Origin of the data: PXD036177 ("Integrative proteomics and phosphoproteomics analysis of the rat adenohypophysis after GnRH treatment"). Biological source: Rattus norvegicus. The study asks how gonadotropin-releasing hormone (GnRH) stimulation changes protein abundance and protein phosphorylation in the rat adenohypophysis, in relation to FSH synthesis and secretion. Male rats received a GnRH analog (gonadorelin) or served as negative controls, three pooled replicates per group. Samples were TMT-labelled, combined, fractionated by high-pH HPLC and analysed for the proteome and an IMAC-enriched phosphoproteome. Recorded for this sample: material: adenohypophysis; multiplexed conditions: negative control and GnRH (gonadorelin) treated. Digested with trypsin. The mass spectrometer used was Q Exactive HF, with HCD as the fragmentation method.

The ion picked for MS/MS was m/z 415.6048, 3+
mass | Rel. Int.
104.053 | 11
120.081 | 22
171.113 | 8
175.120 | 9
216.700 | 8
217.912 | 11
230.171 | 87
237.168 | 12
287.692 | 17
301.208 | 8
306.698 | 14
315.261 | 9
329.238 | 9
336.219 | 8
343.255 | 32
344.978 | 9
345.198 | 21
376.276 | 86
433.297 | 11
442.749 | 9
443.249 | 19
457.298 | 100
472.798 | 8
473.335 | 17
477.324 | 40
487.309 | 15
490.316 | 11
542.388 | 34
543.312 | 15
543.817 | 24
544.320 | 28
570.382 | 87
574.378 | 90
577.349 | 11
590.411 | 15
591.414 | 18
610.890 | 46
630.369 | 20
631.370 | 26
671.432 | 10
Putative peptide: [TMT6plex]-LNITPTK[TMT6plex]
Assignment confidence: 0.99
Modifications: a TMT 6/10/11-plex tag on the N-terminus and a TMT 6/10/11-plex tag on K7 | Molecular formula: C51[13C]8H103N11[15N]2O15 | Explained intensity: 57% | Cleavages seen: 6 of 6 | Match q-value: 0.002 | Observed mass: 1243.793 Da | Order not fixed by the main ion series: none
Fragment matches:
  230.171 cleaved tag
  287.692 y3++
  315.261 a1
  343.255 b1
  376.276 y1
  457.298 b2
  477.324 y2
  542.388 a3
  570.382 b3
  574.378 y3
  671.432 b4